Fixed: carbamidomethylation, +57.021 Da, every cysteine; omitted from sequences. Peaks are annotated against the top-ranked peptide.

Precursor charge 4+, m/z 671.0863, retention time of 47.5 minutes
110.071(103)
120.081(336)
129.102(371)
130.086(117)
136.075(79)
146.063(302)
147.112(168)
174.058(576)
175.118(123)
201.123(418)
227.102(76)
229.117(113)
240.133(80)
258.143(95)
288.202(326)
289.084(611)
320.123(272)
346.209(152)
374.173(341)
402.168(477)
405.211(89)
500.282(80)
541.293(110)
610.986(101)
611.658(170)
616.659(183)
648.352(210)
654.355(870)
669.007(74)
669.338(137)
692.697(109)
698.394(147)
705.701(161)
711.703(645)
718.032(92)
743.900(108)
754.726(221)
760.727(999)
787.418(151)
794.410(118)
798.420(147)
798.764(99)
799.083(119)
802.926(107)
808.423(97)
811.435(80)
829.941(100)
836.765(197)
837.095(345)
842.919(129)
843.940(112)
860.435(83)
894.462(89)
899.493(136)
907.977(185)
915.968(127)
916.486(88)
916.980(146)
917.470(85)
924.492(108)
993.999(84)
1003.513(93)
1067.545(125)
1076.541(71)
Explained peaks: 147.112 -> y1 +K; 346.209 -> y3 +AQ; 899.493 -> y9; 698.394 -> y13^2; 811.435 -> y15^2 +PE; 541.293 -> y15^3; 924.492 -> y17^2 +PE; 616.659 -> y17^3; 654.355 -> y18^3 +L; 692.697 -> y19^3 +D; 711.703 -> y20^3 +G; 760.727 -> y21^3 +F; 798.420 -> y22^3 +L; 836.765 -> y23^3 +D; 174.058 -> b1 +(ac)-M; 289.084 -> b2 +D; 402.168 -> b3 +L; 129.102 -> y1-H2O; 130.086 -> y1-NH3; 258.143 -> y2-NH3; 802.926 -> y15-NH3^2; 915.968 -> y17-NH3^2; 146.063 -> a1; 374.173 -> a3; 201.123 -> DL-CO internal; 227.102 -> PE internal; 229.117 -> DL internal; 240.133 -> PAA internal; 320.123 -> FGD internal; 120.081 -> imm. F; 837.095 -> y23^3 M+1
Potential peptides:
* (ac)-MDLFGDLPEPERSPRPAAGKEAQK - 99%
Mods: acetylation on the N-terminus; Monoisotopic mass: 2680.3279 Da; Error: -4.4 ppm; Explained intensity: 69%; Bonds covered: 12 of 23; From protein: Integrin-linked kinase-associated serine/threonine phosphatase 2C (ILKAP, Q9H0C8); Location: 1-24; Protein's organism: Homo sapiens; Precursor neutral mass: 2680.316 Da; Residues whose order the peaks leave open: P8-E9, P10-E11, R12-R15, P16-E21, A22-Q23

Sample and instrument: Sample from Homo sapiens. Digestion: trypsin. Fragmentation type: HCD.